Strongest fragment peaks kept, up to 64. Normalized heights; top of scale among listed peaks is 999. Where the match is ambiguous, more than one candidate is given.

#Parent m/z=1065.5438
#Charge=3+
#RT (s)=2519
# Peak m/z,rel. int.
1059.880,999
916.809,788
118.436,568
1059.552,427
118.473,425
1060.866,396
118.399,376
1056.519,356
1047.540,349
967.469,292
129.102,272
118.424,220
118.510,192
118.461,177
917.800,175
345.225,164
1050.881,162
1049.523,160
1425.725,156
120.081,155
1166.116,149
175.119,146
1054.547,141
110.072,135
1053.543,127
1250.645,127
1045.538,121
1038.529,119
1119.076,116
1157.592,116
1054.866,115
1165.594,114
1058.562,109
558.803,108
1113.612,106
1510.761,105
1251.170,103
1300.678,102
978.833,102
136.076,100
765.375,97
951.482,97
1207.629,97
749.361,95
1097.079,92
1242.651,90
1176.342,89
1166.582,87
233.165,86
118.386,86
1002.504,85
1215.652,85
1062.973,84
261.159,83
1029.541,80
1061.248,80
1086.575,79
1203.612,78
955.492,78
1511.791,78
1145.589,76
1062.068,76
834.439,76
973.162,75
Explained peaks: H immonium (110.072), F immonium (120.081), y1 (175.119), a2 (233.165), b2 (261.159), y3 (345.225), y27 3+ (978.833), b9 (1002.504), y19 2+ (1053.543), prec-H2O 3+ (1059.552), prec-NH3 3+ (1059.880), y20 2+ (1097.079), y21 2+ (1165.594), b22 2+ (1215.652), y23 2+ (1250.645), b26 2+ (1425.725), b28 2+ (1510.761)
Rank 1: FLADTFGLHSLSTGSLLRREVESCTELGR [good, 90%]
Modifications: none
Molecular formula: C138H224N40O45S
Precursor error: -2.9 ppm
Share of listed intensity explained: 28%
Precursor neutral mass: 3193.610 Da

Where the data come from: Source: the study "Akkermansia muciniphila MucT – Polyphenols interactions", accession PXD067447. This one is from Akkermansia muciniphila ATCC BAA-835. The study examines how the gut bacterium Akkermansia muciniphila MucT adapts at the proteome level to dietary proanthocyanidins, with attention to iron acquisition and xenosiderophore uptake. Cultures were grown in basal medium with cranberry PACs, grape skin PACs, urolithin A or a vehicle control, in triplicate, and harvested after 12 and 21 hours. Experimental condition: strain: MucT (ATCC BAA-835); material: cells; medium: basal medium; treatment: vehicle control; time: 12 h. Protease for the digest: trypsin. Spectra were recorded on Orbitrap Exploris 480 using HCD fragmentation.